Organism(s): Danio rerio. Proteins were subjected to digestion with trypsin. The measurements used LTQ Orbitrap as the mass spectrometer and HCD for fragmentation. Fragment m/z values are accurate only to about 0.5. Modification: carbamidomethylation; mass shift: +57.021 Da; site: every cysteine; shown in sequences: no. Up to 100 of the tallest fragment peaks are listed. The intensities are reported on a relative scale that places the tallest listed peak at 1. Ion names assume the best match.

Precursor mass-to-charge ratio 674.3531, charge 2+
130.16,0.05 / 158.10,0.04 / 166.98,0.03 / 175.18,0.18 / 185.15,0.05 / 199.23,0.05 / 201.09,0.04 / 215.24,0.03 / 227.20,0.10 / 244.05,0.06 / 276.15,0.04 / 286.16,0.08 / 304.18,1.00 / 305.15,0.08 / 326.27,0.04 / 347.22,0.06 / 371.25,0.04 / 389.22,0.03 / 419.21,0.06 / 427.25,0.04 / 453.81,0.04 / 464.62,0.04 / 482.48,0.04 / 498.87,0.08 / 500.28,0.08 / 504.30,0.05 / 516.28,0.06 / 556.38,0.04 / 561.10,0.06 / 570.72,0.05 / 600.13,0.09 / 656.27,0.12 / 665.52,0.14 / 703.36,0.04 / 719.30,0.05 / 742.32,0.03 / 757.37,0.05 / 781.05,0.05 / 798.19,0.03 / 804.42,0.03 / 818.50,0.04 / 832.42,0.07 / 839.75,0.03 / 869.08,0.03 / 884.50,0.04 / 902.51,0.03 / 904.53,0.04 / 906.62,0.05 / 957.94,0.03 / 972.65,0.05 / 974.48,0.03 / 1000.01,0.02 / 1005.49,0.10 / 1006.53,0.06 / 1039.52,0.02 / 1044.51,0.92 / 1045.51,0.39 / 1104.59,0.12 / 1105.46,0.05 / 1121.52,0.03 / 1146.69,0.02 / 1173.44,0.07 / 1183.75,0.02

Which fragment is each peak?
175.18 y1, 304.18 y2, 419.21 y3, 516.28 y4, 757.37 y6, 904.53 y7, 1005.49 y8, 1104.59 y9, 244.05 b2, 719.30 b6, 832.42 b7, 1044.51 b9, 1173.44 b10, 158.10 y1-NH3, 286.16 y2-H2O, 227.20 b2-NH3, 326.27 b3-NH3, 427.25 b4-NH3, 665.52 precursor-H2O^2, 1006.53 y8 13C, 1045.51 b9 13C, 1105.46 y9 13C

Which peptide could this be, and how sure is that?
SRVTFQLPDER
Probability: 0.99

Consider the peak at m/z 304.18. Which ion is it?
What appears at m/z 304.18 is y2, namely the last 2 residues (ER), charge 1+.

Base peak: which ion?
m/z 304.18 is y2: the last 2 residues (ER), charge 1+.